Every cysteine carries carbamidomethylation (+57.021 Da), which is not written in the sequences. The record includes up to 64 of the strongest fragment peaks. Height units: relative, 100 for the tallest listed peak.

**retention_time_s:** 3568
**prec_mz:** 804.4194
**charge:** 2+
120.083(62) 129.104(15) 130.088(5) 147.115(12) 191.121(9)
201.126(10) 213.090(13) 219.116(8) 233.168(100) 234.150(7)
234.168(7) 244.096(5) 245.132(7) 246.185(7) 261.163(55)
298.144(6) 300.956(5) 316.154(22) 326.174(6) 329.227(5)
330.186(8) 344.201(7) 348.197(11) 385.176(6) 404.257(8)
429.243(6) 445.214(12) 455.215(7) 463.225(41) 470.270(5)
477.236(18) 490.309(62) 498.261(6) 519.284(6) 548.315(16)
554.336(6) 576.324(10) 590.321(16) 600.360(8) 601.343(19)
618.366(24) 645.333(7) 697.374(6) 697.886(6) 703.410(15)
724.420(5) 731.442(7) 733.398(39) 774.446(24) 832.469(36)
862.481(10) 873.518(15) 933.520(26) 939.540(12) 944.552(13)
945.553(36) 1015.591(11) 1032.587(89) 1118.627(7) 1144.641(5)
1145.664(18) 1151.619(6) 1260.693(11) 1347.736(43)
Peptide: AFNNEVAMLVDGVTK (confidence 0.98)
Mods: none
Calculated monoisotopic mass: 1606.8025 Da
Mass error: +13.5 ppm
Share of listed intensity explained: 23%
Bond coverage: 8 of 14
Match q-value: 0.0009
From protein: GTP pyrophosphokinase (rsh, A0A1D2KV69)
Position in protein: 93-107
Organism: Brochothrix thermosphacta
Measured neutral mass: 1606.824 Da
Residues whose order the peaks leave open: A1-F2, N3-E5, L9-V10, G12-T14
What each peak is: F immonium (120.083); y1-H2O+ (129.104); y1-NH3+ (130.088); y1+ (147.115); a2+ (191.121); b2+ (219.116); y4+ (404.257); y5+ (519.284); y7+ (731.442); y8+ (862.481); y9+ (933.520); y10+ (1032.587)
Likely interfering peptide: FLSDISLVDQPFVK (2+), giving y2+ (246.185); b2+ (261.163); b3+ (348.197); b4+ (463.225); y4+ (490.309); y5+ (618.366); y6+ (733.398); y7+ (832.469); y8+ (945.553); y11+ (1260.693); y12+ (1347.736)

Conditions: Sample conditions: material: bacterial cells; medium: meat simulation medium; time: exponential growth phase. The peptides result from digestion with trypsin. Instrument: Q Exactive HF-X (fragmentation by HCD).